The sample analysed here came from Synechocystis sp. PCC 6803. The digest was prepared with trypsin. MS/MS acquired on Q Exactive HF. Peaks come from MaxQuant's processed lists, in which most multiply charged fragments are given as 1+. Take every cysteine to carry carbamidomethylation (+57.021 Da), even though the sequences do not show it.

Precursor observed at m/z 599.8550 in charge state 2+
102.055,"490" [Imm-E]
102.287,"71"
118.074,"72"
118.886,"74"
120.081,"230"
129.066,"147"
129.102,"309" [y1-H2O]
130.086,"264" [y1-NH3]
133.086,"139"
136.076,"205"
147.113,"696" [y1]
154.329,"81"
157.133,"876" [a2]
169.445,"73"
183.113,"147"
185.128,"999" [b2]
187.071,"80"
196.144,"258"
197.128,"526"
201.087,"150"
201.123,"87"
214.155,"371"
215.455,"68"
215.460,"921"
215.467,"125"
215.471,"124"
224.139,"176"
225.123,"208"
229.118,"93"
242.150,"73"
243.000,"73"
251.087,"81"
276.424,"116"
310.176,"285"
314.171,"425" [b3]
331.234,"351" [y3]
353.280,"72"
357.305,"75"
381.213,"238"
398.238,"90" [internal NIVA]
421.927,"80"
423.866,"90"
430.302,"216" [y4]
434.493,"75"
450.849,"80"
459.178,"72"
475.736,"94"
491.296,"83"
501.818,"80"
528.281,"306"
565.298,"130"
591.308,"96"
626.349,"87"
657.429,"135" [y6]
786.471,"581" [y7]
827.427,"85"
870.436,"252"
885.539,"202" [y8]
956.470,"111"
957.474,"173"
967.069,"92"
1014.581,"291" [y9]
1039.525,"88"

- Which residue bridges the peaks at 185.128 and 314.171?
  The difference is 129.043, which corresponds to glutamate (E), residue mass 129.043.

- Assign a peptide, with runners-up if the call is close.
  LAEVENIVAIK (almost certain)